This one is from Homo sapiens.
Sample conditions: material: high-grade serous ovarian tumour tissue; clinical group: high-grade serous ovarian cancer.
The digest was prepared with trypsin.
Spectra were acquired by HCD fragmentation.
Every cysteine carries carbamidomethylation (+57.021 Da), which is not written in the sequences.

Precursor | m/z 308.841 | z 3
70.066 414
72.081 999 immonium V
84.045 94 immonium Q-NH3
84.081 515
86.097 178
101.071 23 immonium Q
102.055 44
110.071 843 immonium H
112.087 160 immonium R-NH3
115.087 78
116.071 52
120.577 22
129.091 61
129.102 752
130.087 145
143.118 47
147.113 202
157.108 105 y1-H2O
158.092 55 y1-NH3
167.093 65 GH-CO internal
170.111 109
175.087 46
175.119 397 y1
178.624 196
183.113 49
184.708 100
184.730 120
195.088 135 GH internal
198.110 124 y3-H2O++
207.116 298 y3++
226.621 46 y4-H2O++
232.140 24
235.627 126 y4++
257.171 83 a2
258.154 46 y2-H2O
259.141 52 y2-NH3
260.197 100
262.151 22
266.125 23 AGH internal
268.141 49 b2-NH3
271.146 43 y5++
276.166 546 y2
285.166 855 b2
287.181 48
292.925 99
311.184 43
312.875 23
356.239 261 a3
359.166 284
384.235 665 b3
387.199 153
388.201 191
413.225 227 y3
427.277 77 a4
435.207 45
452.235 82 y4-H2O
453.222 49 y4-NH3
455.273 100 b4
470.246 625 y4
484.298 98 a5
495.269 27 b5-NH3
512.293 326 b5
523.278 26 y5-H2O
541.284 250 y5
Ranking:
- RQVAGHTR - 99%
Mods: none
Formula: C37H65N17O11
Theoretical neutral mass: 923.5049 Da
Explained intensity: 66%
Organism: Homo sapiens
Measured neutral mass: 923.501 Da
Order not shown by the fragments: R1-Q2